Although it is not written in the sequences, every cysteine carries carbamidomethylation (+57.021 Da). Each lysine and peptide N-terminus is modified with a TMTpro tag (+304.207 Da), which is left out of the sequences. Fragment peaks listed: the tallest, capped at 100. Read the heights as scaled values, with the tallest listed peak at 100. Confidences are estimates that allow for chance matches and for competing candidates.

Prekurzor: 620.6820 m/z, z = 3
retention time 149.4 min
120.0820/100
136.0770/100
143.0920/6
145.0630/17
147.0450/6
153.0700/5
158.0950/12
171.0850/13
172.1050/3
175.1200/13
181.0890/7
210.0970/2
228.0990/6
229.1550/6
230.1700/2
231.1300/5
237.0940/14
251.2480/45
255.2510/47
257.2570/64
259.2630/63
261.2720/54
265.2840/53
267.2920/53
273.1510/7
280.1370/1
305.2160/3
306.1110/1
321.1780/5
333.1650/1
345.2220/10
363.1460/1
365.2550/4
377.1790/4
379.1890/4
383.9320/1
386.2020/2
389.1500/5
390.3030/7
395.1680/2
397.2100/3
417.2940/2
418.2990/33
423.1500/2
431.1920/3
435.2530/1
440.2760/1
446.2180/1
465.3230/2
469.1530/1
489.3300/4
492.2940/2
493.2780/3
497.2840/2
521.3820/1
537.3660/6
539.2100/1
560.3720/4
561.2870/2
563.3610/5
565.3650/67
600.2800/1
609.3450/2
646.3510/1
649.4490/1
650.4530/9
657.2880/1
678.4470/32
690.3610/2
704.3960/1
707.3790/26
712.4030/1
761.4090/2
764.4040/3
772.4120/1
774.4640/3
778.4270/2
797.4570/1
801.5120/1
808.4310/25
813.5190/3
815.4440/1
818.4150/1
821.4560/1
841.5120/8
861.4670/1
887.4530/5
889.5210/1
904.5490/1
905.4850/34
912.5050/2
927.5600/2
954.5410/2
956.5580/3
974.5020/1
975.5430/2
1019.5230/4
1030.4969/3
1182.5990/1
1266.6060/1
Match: LFIYNPTSGAFLGR, very strong
Molecular formula: C82[13C]7H135N19[15N]2O22 | Theoretical neutral mass: 1859.0266 Da | Error: -1.3 ppm | Bond coverage: 10 of 13 | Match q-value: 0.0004 | Protein: Sodium/potassium-transporting ATPase subunit beta (Atp1b3, A0A8C2M508) | Organism: Cricetulus griseus | Residues the ladder does not order: S8-A10, L12-G13
Assigned peaks: 120.0820: Imm-F | 136.0770: Imm-Y | 158.0950: y1-NH3 | 175.1200: y1 | 305.2160: cleaved tag | 345.2220: y3 | 390.3030: a1 | 418.2990: b1 | 492.2940: y4 | 537.3660: a2 | 565.3650: b2 | 650.4530: a3 | 678.4470: b3 | 690.3610: y7-NH3 | 707.3790: y7 | 808.4310: y8 | 813.5190: a4 | 841.5120: b4 | 905.4850: y9 | 1019.5230: y10 | 1182.5990: y11

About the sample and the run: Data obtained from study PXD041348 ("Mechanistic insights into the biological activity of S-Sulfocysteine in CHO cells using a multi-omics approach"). Sample source (organism): Cricetulus griseus. Recorded for this sample: run type: fraction series; strain: CHO-K1 GS; material: cells; extract: tryptic peptides, high pH reversed-phase fraction; fraction: fraction 4. The proteins were cleaved with trypsin. Recorded on timsTOF Pro.